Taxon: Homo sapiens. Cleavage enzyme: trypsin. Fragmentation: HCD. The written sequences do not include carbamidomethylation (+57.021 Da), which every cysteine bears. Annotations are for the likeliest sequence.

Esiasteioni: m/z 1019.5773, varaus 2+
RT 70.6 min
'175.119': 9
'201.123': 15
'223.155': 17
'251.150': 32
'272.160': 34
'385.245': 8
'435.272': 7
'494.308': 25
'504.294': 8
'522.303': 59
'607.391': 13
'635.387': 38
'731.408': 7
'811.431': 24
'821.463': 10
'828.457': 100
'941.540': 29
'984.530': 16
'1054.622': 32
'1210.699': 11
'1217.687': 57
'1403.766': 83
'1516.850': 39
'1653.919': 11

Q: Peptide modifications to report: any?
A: The answer is no.

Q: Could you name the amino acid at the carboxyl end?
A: Arginine [R].

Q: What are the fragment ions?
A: 175.119 -> y1 +R | 731.408 -> y7 | 828.457 -> y8 +P | 941.540 -> y9 +L | 1054.622 -> y10 +L | 1217.687 -> y11 +Y | 1403.766 -> y12 +W | 1516.850 -> y13 +L | 1653.919 -> y14 +H | 201.123 -> b2 +SL | 272.160 -> b3 +A | 385.245 -> b4 +I | 522.303 -> b5 +H | 635.387 -> b6 +L | 821.463 -> b7 +W | 984.530 -> b8 +Y | 1210.699 -> b10 +LL | 811.431 -> y8-NH3 | 504.294 -> b5-H2O | 494.308 -> a5 | 607.391 -> a6 | 223.155 -> internal IH-CO | 251.150 -> internal IH | 435.272 -> internal LAIH

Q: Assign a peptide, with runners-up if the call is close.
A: SLAIHLWYLLPPTASISR
How sure: 0.99
Could also be: none found

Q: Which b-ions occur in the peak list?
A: b2, b3, b4, b5, b6, b7, b8 and b10.

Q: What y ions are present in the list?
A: y1, y7, y8, y9, y10, y11, y12, y13 and y14.